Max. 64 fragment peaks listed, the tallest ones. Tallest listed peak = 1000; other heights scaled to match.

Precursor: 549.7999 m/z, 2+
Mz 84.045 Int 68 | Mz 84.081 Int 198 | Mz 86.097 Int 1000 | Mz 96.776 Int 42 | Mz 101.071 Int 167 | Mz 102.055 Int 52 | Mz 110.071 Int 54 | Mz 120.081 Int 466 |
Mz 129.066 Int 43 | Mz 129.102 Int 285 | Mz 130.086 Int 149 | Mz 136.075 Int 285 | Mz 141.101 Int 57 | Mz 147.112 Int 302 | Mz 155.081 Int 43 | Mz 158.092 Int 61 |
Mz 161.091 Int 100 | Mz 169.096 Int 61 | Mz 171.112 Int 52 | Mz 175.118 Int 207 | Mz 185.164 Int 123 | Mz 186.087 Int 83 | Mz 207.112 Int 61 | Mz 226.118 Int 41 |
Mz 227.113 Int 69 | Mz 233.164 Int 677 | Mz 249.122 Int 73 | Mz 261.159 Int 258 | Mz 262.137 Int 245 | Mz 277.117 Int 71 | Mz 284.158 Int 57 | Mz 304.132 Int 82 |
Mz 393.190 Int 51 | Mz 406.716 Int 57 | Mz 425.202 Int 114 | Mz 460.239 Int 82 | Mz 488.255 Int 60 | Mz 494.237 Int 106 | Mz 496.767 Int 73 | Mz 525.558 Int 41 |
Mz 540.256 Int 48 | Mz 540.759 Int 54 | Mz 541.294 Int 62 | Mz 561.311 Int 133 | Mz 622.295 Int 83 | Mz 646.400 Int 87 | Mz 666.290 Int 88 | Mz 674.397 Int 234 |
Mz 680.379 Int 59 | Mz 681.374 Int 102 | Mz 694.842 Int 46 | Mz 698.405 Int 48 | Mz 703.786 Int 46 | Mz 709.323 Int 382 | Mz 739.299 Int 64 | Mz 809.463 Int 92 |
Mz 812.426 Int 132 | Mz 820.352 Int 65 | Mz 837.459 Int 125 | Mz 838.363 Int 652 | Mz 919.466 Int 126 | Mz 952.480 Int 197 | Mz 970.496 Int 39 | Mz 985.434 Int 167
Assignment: RALGYIYDK
How sure: 99%
Other candidates: none close
Calculated mass: 1097.5869 Da
Matched intensity: 38%
Cleavages seen: 4 of 8
Measured neutral mass: 1097.585 Da
Marked peaks:
ion	m/z
y1	147.112
y2	262.137
y3	425.202
b5	561.311
b6	674.397
b7	837.459
b8	952.480
y1-H2O	129.102
y1-NH3	130.086
a6	646.400
a7	809.463
parent-NH3++	541.294
K-NH3 immonium	84.081
L/I immonium	86.097
Y immonium	136.075
Apparently also in the isolation window: LFESQTSMR, charge 2, m/z 549.76; its peaks: y1 175.118, b2 261.159, y3 393.190, y4 494.237, y5 622.295, y6 709.323, y7 838.363, y8 985.434

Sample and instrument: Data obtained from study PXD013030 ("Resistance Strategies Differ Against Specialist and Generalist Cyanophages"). Sample conditions: organism: Synechococcus; treatment: cyanophage infection. Digest: trypsin. Data were collected with HCD fragmentation on Q Exactive.